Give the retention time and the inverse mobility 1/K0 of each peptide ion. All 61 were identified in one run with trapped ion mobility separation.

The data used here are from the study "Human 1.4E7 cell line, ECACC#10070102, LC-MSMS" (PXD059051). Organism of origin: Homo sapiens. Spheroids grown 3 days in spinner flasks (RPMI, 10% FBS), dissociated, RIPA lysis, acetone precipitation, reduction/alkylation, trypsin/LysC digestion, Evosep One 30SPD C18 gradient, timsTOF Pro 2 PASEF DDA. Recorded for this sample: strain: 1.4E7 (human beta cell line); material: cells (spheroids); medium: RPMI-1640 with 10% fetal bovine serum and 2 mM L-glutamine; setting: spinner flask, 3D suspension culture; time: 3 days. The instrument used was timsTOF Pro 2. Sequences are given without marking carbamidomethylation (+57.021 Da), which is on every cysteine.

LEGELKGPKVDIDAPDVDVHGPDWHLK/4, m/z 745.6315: 30.0 min, 1/K0 1.001
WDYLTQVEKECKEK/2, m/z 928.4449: 24.0 min, 1/K0 1.173
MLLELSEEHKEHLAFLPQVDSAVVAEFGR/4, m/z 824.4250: 39.5 min, 1/K0 1.051
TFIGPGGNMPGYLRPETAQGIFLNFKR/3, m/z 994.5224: 38.4 min, 1/K0 1.072
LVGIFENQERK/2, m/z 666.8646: 20.6 min, 1/K0 0.973
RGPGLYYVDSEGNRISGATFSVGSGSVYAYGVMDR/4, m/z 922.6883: 34.4 min, 1/K0 1.141
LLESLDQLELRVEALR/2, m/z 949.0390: 41.3 min, 1/K0 1.190
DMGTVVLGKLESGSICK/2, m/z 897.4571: 35.5 min, 1/K0 1.194
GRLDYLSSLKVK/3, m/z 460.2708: 24.8 min, 1/K0 0.775
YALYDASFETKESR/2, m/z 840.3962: 23.1 min, 1/K0 1.090
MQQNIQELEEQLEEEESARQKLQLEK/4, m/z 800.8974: 34.2 min, 1/K0 0.959
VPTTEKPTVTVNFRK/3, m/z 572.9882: 16.1 min, 1/K0 0.864
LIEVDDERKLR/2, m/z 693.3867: 13.7 min, 1/K0 1.001
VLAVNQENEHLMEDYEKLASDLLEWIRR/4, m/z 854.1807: 42.4 min, 1/K0 1.016
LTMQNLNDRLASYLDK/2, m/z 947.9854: 34.8 min, 1/K0 1.159
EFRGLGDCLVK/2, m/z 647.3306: 23.5 min, 1/K0 0.939
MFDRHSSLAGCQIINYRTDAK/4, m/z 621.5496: 21.5 min, 1/K0 0.890
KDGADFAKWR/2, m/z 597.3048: 14.6 min, 1/K0 0.891
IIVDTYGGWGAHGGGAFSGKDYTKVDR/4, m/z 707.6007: 26.3 min, 1/K0 0.979
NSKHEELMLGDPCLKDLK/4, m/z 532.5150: 23.5 min, 1/K0 0.834
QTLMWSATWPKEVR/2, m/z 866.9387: 32.9 min, 1/K0 1.121
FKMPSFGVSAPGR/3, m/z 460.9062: 30.3 min, 1/K0 0.771
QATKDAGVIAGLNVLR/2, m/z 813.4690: 30.8 min, 1/K0 1.047
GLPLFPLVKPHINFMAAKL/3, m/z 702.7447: 41.3 min, 1/K0 0.960
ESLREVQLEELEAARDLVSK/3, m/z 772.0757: 35.6 min, 1/K0 0.972
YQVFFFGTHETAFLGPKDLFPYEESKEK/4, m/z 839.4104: 38.9 min, 1/K0 1.041
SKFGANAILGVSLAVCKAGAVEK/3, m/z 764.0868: 33.7 min, 1/K0 1.028
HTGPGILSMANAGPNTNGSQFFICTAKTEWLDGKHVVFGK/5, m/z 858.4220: 37.9 min, 1/K0 1.079
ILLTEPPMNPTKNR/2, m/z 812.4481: 23.5 min, 1/K0 1.058
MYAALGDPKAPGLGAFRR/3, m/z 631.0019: 27.1 min, 1/K0 0.953
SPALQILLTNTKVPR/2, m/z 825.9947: 34.7 min, 1/K0 1.122
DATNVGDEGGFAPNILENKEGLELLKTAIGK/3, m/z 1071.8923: 42.0 min, 1/K0 1.133
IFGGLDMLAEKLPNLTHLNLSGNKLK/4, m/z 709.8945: 41.8 min, 1/K0 0.945
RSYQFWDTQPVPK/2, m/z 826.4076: 26.0 min, 1/K0 1.041
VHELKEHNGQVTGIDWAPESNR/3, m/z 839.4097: 18.9 min, 1/K0 0.948
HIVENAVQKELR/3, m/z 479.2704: 13.2 min, 1/K0 0.786
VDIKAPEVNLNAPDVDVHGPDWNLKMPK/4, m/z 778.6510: 33.6 min, 1/K0 1.000
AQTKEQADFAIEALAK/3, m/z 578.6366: 28.8 min, 1/K0 0.854
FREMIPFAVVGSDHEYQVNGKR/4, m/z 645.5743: 30.4 min, 1/K0 0.904
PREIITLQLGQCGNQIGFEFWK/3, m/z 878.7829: 41.4 min, 1/K0 0.964
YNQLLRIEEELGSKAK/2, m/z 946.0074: 32.3 min, 1/K0 1.178
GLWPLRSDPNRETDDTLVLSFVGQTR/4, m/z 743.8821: 39.6 min, 1/K0 0.958
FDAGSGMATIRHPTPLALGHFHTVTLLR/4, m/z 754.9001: 32.5 min, 1/K0 1.028
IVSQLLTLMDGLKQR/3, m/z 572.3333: 41.3 min, 1/K0 0.870
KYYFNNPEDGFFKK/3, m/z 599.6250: 25.7 min, 1/K0 0.851
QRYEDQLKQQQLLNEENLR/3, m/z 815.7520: 22.1 min, 1/K0 0.916
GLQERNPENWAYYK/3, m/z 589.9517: 21.9 min, 1/K0 0.787
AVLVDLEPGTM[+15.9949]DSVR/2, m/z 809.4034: 29.3 min, 1/K0 1.036
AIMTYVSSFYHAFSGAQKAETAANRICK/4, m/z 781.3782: 37.3 min, 1/K0 0.996
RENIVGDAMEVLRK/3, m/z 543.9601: 31.4 min, 1/K0 0.825
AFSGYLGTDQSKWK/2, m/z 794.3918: 23.3 min, 1/K0 1.075
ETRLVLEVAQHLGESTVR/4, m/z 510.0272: 33.4 min, 1/K0 0.773
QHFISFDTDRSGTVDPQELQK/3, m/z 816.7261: 25.5 min, 1/K0 0.931
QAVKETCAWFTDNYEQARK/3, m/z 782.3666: 23.1 min, 1/K0 0.933
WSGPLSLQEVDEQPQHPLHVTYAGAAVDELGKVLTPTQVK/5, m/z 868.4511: 38.8 min, 1/K0 1.087
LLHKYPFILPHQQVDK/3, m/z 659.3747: 22.9 min, 1/K0 0.932
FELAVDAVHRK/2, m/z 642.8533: 19.0 min, 1/K0 0.967
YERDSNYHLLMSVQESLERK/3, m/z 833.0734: 31.9 min, 1/K0 1.027
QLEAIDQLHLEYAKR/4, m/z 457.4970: 27.9 min, 1/K0 0.787
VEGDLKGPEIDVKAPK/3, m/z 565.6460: 18.1 min, 1/K0 0.841
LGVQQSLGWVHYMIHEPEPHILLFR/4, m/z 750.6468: 41.5 min, 1/K0 0.948